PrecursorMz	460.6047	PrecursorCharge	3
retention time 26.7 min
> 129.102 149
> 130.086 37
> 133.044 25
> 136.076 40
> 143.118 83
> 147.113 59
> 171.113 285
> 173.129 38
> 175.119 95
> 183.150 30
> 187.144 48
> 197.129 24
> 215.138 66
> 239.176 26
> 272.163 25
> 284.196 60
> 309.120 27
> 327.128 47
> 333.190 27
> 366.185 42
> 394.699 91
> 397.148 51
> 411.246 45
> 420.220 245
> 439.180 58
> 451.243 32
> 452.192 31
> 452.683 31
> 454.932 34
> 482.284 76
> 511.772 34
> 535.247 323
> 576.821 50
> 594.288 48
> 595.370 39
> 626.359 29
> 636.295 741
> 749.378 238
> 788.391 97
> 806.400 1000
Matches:
* KVLQDHLQLSAK: high, 90%
Chemical formula: C61H106N18O18
Calculated mass: 1378.7932 Da
Precursor mass error: -0.7 ppm
Explained intensity: 9%
Protein match: Alpha-2-macroglobulin (LOC127362165, A0A8P4G730)
Position in protein: 322-333
Species: Dicentrarchus labrax
Neutral mass: 1378.792 Da
Matched peaks:
> 129.102 149 "y1-18"
> 130.086 37 "y1-17"
> 133.044 25 "?"
> 136.076 40 "?"
> 143.118 83 "?"
> 147.113 59 "y1"
> 171.113 285 "?"
> 173.129 38 "?"
> 175.119 95 "?"
> 183.150 30 "?"
> 187.144 48 "?"
> 197.129 24 "?"
> 215.138 66 "?"
> 239.176 26 "?"
> 272.163 25 "?"
> 284.196 60 "?"
> 309.120 27 "?"
> 327.128 47 "?"
> 333.190 27 "?"
> 366.185 42 "?"
> 394.699 91 "?"
> 397.148 51 "?"
> 411.246 45 "?"
> 420.220 245 "?"
> 439.180 58 "?"
> 451.243 32 "?"
> 452.192 31 "?"
> 452.683 31 "?"
> 454.932 34 "precursor-17(3+)"
> 482.284 76 "?"
> 511.772 34 "y9-17(2+)"
> 535.247 323 "?"
> 576.821 50 "y10(2+)"
> 594.288 48 "?"
> 595.370 39 "?"
> 626.359 29 "y11(2+)"
> 636.295 741 "?"
> 749.378 238 "?"
> 788.391 97 "?"
> 806.400 1000 "?"
Probably mixed in: IGLTDSSAR (2+, m/z 460.25): b2 = 171.113; y1 = 175.119; b3 = 284.196; y3 = 333.190; y4 = 420.220; y5 = 535.247; y6 = 636.295; y7 = 749.378; y8 = 806.400

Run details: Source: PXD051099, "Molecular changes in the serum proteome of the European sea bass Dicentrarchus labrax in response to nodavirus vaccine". The sample analysed here came from Dicentrarchus labrax. Recorded for this sample: material: blood serum. The digestion used trypsin. MS/MS acquired on Orbitrap Exploris 480.